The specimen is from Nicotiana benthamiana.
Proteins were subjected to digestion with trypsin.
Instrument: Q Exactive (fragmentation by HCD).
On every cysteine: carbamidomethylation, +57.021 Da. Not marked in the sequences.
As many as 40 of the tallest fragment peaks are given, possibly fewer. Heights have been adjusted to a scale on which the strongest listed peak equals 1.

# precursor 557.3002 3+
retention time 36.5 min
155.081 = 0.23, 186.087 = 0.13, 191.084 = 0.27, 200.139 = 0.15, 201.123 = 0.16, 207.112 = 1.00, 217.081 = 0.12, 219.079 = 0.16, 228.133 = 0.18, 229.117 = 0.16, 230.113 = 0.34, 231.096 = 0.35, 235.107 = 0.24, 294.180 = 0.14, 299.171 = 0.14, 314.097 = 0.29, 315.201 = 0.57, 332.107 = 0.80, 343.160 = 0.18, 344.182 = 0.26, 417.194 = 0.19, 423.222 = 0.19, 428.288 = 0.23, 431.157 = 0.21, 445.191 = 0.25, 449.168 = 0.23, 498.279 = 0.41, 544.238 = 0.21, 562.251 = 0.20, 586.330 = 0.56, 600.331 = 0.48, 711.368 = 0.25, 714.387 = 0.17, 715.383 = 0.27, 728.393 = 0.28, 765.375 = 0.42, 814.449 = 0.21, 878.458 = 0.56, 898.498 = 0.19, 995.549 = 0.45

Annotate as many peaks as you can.
a2 at 191.084, y2-H2O at 200.139, y2-NH3 at 201.123, b2 at 219.079, GLQ internal at 299.171, y3 at 315.201, TEI internal at 344.182, y4 at 428.288, b4-H2O at 431.157, b4 at 449.168, y10 2+ at 498.279, b5-H2O at 544.238, b5 at 562.251, y6 at 600.331, y7-NH3 at 711.368, y7 at 728.393, y9 at 898.498, y10 at 995.549

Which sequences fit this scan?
{"SMTEIIPGLQGDLPAK": "99%"}

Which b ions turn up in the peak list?
b2, b4 and b5.

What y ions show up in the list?
y3, y4, y6, y7, y9 and y10.

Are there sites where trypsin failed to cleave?
None present.